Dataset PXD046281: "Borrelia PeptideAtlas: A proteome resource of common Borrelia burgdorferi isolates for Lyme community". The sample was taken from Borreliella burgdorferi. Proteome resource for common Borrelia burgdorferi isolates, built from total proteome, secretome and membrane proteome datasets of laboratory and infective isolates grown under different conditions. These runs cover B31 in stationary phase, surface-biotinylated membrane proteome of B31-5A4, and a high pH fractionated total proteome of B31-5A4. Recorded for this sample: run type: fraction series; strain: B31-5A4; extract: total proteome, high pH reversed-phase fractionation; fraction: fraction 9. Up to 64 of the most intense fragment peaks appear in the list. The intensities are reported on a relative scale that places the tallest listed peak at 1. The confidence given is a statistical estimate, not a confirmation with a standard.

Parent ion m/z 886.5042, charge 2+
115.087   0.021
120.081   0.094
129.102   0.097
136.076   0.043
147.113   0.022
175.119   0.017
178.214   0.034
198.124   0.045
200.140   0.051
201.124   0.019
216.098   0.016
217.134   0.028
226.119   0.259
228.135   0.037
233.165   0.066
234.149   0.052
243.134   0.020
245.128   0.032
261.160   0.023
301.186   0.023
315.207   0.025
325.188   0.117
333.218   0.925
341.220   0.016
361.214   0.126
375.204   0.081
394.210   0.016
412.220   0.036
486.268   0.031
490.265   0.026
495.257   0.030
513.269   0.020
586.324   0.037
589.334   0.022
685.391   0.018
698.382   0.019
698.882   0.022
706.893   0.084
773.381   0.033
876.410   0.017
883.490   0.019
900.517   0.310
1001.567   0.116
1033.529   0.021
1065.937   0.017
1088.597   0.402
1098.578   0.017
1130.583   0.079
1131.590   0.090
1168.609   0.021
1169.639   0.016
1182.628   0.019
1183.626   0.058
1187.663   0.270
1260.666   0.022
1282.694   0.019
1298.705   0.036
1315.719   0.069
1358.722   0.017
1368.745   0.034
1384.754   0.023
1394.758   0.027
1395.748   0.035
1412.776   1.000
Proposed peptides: no reliable match